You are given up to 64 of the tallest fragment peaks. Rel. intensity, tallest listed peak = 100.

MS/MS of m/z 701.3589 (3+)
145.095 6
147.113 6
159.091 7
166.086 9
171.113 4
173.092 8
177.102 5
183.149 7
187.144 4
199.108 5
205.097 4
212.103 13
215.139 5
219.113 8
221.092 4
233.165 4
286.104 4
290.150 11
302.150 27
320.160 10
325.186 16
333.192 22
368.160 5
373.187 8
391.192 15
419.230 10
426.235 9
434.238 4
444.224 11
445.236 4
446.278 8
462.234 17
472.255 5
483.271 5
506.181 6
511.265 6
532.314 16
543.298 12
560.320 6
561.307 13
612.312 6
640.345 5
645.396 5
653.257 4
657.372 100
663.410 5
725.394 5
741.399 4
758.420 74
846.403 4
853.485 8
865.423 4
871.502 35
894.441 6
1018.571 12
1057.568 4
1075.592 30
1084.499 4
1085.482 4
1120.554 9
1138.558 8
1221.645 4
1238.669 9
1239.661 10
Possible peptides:
* ATFAAVSN(+0.98)TYGFLTPNLWK | 95%
Modified residues: deamidation on N8 | Chemical formula: C100H144N22O28 | Precursor mass error: +1.3 ppm | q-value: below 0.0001 | Protein: Small ribosomal subunit protein uS5 (SMACR_07419, A0A8S8ZMB3) | Location: 223-241 | Species: Sordaria macrospora | Observed mass: 2101.055 Da
Fragment ions:
145.095 6 a2
147.113 6 y1
159.091 7 immonium W
166.086 9 unknown
171.113 4 internal AV
173.092 8 b2
177.102 5 internal GF-CO
183.149 7 unknown
187.144 4 internal LT-CO
199.108 5 internal TP
205.097 4 internal GF
212.103 13 internal PN
215.139 5 internal LT
219.113 8 internal FA
221.092 4 internal YG
233.165 4 unknown
286.104 4 unknown
290.150 11 internal FAA
302.150 27 b3-H2O
320.160 10 b3
325.186 16 internal PNL
333.192 22 y2
368.160 5 internal YGF
373.187 8 b4-H2O
391.192 15 unknown
419.230 10 internal GFLT
426.235 9 internal LTPN
434.238 4 a5
444.224 11 b5-H2O
445.236 4 unknown
446.278 8 y3
462.234 17 b5
472.255 5 unknown
483.271 5 unknown
506.181 6 unknown
511.265 6 internal PNLW
532.314 16 unknown
543.298 12 b6-H2O
560.320 6 y4
561.307 13 b6
612.312 6 unknown
640.345 5 y5-NH3
645.396 5 unknown
653.257 4 unknown
657.372 100 y5
663.410 5 unknown
725.394 5 unknown
741.399 4 y6-NH3
758.420 74 y6
846.403 4 b9-H2O
853.485 8 y7-H2O
865.423 4 unknown
871.502 35 y7
894.441 6 unknown
1018.571 12 y8
1057.568 4 unknown
1075.592 30 y9
1084.499 4 b11
1085.482 4 unknown
1120.554 9 unknown
1138.558 8 unknown
1221.645 4 y10-NH3
1238.669 9 y10
1239.661 10 unknown

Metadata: The origin of the sample is Sordaria macrospora. The sample: strain: R19027 (wild type); genotype: wild type; genome: PRJNA391581; material: mycelium; time: 7 days; medium: BMM liquid medium; method: trypsin digestion, pH 8. Proteins were proteolysed with trypsin.